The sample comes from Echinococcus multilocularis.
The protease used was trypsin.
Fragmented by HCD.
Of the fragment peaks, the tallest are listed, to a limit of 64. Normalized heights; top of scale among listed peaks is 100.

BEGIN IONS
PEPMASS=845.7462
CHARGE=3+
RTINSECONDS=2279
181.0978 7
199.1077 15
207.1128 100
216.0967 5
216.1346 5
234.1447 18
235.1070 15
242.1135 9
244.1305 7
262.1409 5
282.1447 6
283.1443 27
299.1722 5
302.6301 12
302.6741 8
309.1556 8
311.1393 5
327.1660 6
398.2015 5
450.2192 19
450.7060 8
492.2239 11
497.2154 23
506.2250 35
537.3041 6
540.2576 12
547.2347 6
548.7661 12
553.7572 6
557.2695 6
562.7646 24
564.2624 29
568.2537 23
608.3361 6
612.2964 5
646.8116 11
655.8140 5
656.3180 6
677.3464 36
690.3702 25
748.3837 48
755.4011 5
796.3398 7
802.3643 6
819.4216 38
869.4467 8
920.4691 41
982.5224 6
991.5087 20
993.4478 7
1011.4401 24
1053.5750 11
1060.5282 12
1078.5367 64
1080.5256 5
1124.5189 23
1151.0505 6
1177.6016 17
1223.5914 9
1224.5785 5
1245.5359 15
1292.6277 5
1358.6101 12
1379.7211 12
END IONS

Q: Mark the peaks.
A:
int(PT-H2O): 181.0978
int(PT): 199.1077
a2+: 207.1128
int(SQ): 216.0967
y2-H2O+: 216.1346
y2+: 234.1447
b2+: 235.1070
int(ATA): 244.1305
int(ALN): 299.1722
y4+: 450.2192
y5-NH3+: 547.2347
y5+: 564.2624
int(PTTMH): 568.2537
y6+: 677.3464
y7+: 748.3837
b7+: 802.3643
y8+: 819.4216
y9+: 920.4691
y10+: 991.5087
y11-H2O+: 1060.5282
y11+: 1078.5367
y22++: 1151.0505
y12+: 1177.6016
b11+: 1245.5359
b12+: 1358.6101

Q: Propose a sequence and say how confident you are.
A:
1. SFPTTMHPMSQLVSATAALNSESK [secure, 99%]

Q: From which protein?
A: Citrate synthase (EmuJ_001028500, A0A068YK77), residues 158 to 181.

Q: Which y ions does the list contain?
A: y2, y4, y5, y6, y7, y8, y9, y10, y11, y12 and y22.

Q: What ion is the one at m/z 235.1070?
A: That's b2+ at m/z 235.1070, in other words the first 2 residues (SF), charge 1+.

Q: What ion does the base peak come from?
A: Assignment for m/z 207.1128: a2+, i.e. the first 2 residues (SF), charge 1+, minus CO.